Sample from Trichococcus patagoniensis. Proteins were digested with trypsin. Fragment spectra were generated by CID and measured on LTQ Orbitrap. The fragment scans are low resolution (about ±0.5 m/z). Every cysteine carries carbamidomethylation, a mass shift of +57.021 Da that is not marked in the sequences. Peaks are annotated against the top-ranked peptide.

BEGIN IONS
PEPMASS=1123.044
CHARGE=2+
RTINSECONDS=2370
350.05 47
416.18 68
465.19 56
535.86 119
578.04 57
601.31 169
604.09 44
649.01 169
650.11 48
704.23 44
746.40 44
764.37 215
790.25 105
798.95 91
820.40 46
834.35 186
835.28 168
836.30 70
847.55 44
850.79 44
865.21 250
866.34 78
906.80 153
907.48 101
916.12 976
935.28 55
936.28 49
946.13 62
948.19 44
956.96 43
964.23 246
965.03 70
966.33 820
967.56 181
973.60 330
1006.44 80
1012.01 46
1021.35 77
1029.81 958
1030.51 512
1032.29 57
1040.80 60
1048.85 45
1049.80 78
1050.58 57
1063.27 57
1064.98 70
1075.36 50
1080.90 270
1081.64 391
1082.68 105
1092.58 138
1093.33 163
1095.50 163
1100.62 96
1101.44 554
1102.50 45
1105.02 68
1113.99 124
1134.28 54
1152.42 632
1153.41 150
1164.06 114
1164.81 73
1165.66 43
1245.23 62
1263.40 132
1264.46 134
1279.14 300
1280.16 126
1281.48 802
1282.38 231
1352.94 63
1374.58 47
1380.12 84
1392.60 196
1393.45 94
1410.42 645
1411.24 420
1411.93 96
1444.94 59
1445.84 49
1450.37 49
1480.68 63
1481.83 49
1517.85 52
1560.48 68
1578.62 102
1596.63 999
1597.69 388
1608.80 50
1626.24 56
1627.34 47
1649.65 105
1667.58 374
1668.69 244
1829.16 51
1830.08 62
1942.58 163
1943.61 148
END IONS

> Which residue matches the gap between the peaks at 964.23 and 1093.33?
Difference 129.10, in line with glutamate (E) (residue mass 129.04).

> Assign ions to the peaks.
416.18 y4 | 578.04 b5 | 601.31 y6 | 649.01 b6 | 650.11 b6 13C | 746.40 y7-18 | 764.37 y7 | 798.95 y14^2+ | 834.35 y15^2+ | 865.21 y8 | 866.34 y8 13C | 916.12 y16^2+ | 946.13 b8-18 | 964.23 b8 | 966.33 y9 | 973.60 y17^2+ | 1029.81 y18^2+ | 1063.27 y10-18 | 1075.36 b9-18 | 1081.64 y10 | 1082.68 y10 13C | 1093.33 b9 | 1113.99 prec-18^2+ | 1152.42 y11 | 1153.41 y11 13C | 1164.06 b10 | 1263.40 y12-18 | 1264.46 y12-17 | 1279.14 b11 | 1280.16 b11 13C | 1281.48 y12 | 1282.38 y12 13C | 1392.60 y13-18 | 1393.45 y13-18 13C | 1410.42 y13 | 1411.24 y13 13C | 1578.62 y14-18 | 1596.63 y14 | 1597.69 y14 13C | 1649.65 y15-18 | 1667.58 y15 | 1668.69 y15 13C | 1942.58 b17 | 1943.61 b17 13C

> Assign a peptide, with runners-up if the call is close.
1. ADIDYAWEEADTTYGKLGVK (99%)

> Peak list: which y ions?
y4, y6, y7, y8, y9, y10, y11, y12, y13, y14, y15, y16, y17 and y18.

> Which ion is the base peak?
The peak at m/z 1596.63 is assigned to y14, which represents the last 14 residues (WEEADTTYGKLGVK), charge 1+.

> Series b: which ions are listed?
b5, b6, b8, b9, b10, b11 and b17.

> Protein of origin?
Small ribosomal subunit protein uS3 (rpsC, A0A2T5IP89), residues 179 to 198.